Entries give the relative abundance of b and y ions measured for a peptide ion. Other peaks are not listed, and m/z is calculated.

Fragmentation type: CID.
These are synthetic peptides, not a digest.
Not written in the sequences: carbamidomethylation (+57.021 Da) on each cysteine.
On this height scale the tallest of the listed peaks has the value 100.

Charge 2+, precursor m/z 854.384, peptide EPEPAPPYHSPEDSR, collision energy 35
262.151	34	y2
356.145	2	b3
377.178	4	y3
414.186	1	y7²⁺
453.198	1	b4
495.717	1	y8²⁺
506.221	13	y4
524.235	5	b5
544.244	2	y9²⁺
553.251	1	b10²⁺
592.770	100	y10²⁺
603.273	22	y5
621.288	1	b6
628.289	2	y11²⁺
666.299	1	b12²⁺
676.815	88	y12²⁺
690.305	28	y6
718.341	1	b7
723.812	4	b13²⁺
741.336	29	y13²⁺
767.328	2	b14²⁺
789.863	82	y14²⁺
827.364	26	y7
881.404	2	b8
990.428	3	y8
1018.463	7	b9
1087.480	31	y9
1105.495	6	b10
1184.533	74	y10
1202.548	2	b11
1255.570	3	y11
1331.590	3	b12
1352.623	13	y12
1446.617	32	b13
1481.666	1	y13
1533.649	2	b14
1578.718	1	y14

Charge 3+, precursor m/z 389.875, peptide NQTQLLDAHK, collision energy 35
147.113	1	y1
178.108	2	y3²⁺
235.622	2	y4²⁺
243.109	12	b2
284.172	2	y2
292.164	4	y5²⁺
344.156	1	b3
348.706	1	y6²⁺
355.209	2	y3
412.735	4	y7²⁺
463.259	100	y8²⁺
470.236	17	y4
472.215	4	b4
511.257	2	b9²⁺
527.288	12	y9²⁺
583.320	5	y5
585.299	9	b5
696.404	2	y6
698.383	1	b6
813.410	1	b7
824.462	1	y7
884.447	1	b8
925.510	1	y8

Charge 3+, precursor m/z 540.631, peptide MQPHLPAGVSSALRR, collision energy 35
166.114	1	y2²⁺
175.119	1	y1
247.613	1	b4²⁺
258.174	1	y4²⁺
260.106	13	b2
301.690	1	y5²⁺
304.155	1	b5²⁺
331.220	1	y2
345.206	1	y6²⁺
352.681	1	b6²⁺
357.159	1	b3
388.200	1	b7²⁺
423.251	1	y8²⁺
444.304	1	y3
458.770	1	y9²⁺
466.245	2	b9²⁺
494.218	1	b4
507.296	11	y10²⁺
509.761	2	b10²⁺
515.341	2	y4
553.277	2	b11²⁺
563.838	16	y11²⁺
588.795	2	b12²⁺
602.373	1	y5
607.302	2	b5
632.368	9	y12²⁺
645.337	1	b13²⁺
680.894	100	y13²⁺
689.405	3	y6
704.355	3	b6
723.388	2	b14²⁺
744.923	1	y14²⁺
775.392	1	b7
788.474	1	y7
832.413	1	b8
845.495	1	y8
916.532	1	y9
931.482	1	b9
1013.585	1	y10
1018.514	1	b10
1105.546	1	b11
1126.669	1	y11
1176.583	1	b12
1360.781	1	y13

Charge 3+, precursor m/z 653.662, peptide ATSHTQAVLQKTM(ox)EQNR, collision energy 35
199.095	1	b4²⁺
209.114	1	y3²⁺
273.635	1	y4²⁺
289.162	3	y2
313.648	1	b6²⁺
347.153	1	y5²⁺
349.167	1	b7²⁺
397.183	9	b4
397.677	14	y6²⁺
417.220	23	y3
455.243	9	b9²⁺
461.724	20	y7²⁺
498.231	11	b5
519.272	1	b10²⁺
525.753	9	y8²⁺
546.263	21	y4
582.296	18	y9²⁺
583.320	7	b11²⁺
626.289	100	b6
631.830	19	y10²⁺
667.348	6	y11²⁺
693.298	20	y5
697.326	14	b7
707.361	3	b13²⁺
731.378	33	y12²⁺
771.883	7	b14²⁺
781.901	74	y13²⁺
794.346	66	y6
796.395	36	b8
835.912	1	b15²⁺
850.431	24	y14²⁺
892.933	6	b16²⁺
893.947	53	y15²⁺
909.479	20	b9
922.441	22	y7
1037.537	24	b10
1050.500	7	y8
1163.584	3	y9
1165.632	4	b11
1262.652	1	y10
1266.680	1	b12

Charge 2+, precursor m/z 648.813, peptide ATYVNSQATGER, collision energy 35
374.683	1	y7²⁺
613.294	2	y11²⁺
636.299	4	b6
661.326	23	y6
748.358	50	y7
764.357	10	b7
835.394	10	b8
862.401	100	y8
936.442	11	b9
961.470	37	y9
993.464	2	b10
1122.506	6	b11
1124.533	10	y10
1225.581	1	y11